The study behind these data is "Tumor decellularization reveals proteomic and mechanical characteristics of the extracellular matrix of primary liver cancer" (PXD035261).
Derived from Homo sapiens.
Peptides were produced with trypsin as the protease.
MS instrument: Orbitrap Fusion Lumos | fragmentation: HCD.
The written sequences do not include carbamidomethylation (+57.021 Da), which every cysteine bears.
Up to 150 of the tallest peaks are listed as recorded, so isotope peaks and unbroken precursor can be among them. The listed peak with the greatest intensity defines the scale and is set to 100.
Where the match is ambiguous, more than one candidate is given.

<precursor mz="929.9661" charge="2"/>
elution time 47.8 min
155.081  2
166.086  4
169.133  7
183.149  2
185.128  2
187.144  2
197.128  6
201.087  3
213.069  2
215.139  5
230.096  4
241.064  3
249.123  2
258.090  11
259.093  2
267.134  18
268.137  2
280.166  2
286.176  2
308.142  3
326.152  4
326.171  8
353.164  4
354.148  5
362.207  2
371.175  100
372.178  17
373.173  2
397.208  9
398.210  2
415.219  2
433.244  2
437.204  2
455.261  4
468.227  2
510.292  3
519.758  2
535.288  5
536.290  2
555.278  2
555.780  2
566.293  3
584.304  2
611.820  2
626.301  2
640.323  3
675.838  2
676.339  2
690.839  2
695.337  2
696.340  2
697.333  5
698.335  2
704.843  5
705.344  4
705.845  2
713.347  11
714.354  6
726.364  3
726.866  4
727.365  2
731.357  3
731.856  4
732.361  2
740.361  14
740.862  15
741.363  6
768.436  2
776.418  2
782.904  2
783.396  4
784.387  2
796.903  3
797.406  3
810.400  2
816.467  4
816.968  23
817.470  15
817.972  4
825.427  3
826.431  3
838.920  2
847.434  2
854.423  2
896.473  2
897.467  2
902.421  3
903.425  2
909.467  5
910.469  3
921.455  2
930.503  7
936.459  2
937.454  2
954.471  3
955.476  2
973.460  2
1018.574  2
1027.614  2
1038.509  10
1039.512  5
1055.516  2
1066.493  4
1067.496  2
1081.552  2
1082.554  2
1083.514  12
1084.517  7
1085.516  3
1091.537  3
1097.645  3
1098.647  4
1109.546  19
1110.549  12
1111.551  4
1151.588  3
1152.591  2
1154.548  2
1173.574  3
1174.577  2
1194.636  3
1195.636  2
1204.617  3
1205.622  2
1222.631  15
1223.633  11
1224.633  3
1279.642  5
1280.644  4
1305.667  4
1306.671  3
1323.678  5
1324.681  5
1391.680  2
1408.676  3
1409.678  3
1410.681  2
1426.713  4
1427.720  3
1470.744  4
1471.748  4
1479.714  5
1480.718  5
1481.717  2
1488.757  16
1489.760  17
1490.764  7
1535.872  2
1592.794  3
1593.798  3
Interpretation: CPLPGTAKEEPVEALTF [99%]
From protein: Isoform 3 of Latent-transforming growth factor beta-binding protein 1 (LTBP1, Q14766-3)
Protein positions: 391-407
Ion assignments:
ion	m/z
internal PG	155.081
y(1)	166.086
internal PV-CO	169.133
internal AL	185.128
internal LT-CO	187.144
internal PV	197.128
internal EA	201.087
internal LT	215.139
a(2)	230.096
y(2)-H2O	249.123
b(2)	258.090
internal EE	259.093
y(2)	267.134
y(2) M+1	268.137
internal ALT	286.176
internal EPV	326.171
b(3)-H2O	353.164
y(3)-H2O	362.207
b(3)	371.175
b(3) M+1	372.178
internal PVEA	397.208
internal PVEA M+1	398.210
internal EALT	415.219
y(4)-H2O	433.244
internal PGTAK	455.261
b(4)	468.227
internal PVEAL	510.292
internal PGTAKE	584.304
b(6)	626.301
b(12)++	640.323
b(7)	697.333
b(7) M+1	698.335
b(13)++	704.843
b(13)++ M+1	705.344
b(13)++ M+2	705.845
b(14)-H2O++	731.357
b(14)-H2O++ M+1	731.856
b(14)-H2O++ M+2	732.361
b(14)++	740.361
b(14)++ M+1	740.862
b(14)++ M+2	741.363
y(7)	776.418
b(15)++	796.903
b(15)++ M+1	797.406
b(8)	825.427
b(16)++	847.434
precursor-NH3++	921.455
b(9)-H2O	936.459
b(9)	954.471
b(9) M+1	955.476
a(10)	1055.516
b(10)-NH3	1066.493
b(10)-NH3 M+1	1067.496
b(10)	1083.514
b(10) M+1	1084.517
b(10) M+2	1085.516
b(12)	1279.642
b(12) M+1	1280.644
b(13)	1408.676
b(13) M+1	1409.678
b(13) M+2	1410.681
y(14)-H2O	1470.744
y(14)-H2O M+1	1471.748
b(14)	1479.714
b(14) M+1	1480.718
b(14) M+2	1481.717
y(14)	1488.757
y(14) M+1	1489.760
y(14) M+2	1490.764
b(15)	1592.794
b(15) M+1	1593.798